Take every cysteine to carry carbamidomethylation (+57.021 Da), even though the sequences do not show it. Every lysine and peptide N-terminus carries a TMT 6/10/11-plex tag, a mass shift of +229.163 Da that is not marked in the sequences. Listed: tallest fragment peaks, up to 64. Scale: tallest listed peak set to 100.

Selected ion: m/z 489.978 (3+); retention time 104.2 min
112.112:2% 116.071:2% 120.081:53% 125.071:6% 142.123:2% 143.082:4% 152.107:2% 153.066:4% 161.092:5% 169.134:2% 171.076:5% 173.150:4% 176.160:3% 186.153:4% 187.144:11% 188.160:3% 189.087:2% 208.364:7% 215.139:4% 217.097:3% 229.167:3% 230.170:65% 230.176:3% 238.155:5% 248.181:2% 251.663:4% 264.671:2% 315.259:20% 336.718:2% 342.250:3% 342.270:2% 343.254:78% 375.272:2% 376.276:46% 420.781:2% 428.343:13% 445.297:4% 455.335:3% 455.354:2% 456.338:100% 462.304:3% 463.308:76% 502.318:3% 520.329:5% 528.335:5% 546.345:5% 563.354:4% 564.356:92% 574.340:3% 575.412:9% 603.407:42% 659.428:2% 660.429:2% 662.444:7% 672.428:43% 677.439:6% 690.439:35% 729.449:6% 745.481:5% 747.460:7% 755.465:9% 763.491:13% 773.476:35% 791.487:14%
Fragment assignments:
376.276 y_1 +K
463.308 y_2 +S
564.356 y_3 +T
677.439 y_4 +I
343.254 b_1 +L
456.338 b_2 +I
603.407 b_3 +F
690.439 b_4 +S
791.487 b_5 +T
445.297 y_2-H2O
546.345 y_3-H2O
659.428 y_4-H2O
672.428 b_4-H2O
773.476 b_5-H2O
315.259 a_1
428.343 a_2
575.412 a_3
662.444 a_4
763.491 a_5
161.092 ST-CO internal
171.076 ST-H2O internal
187.144 TI-CO internal
189.087 ST internal
215.139 TI internal
120.081 imm. F
230.170 whole tag
Possible sequences: {"LIFSTITSK": "99%"}
Molecular formula: C63[13C]8H120N12[15N]2O18
Calculated mass: 1466.9114 Da
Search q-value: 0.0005
Order taken from the database: none

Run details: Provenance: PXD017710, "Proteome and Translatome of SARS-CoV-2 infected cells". The sample was prepared from Homo sapiens. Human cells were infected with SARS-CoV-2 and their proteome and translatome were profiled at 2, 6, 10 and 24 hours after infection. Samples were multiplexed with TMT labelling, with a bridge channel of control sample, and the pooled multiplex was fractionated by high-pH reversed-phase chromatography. Sample details: run type: fraction series; material: cells; fraction: 8. The sample was digested using trypsin. Mass spectrometer Q Exactive HF, fragmentation HCD.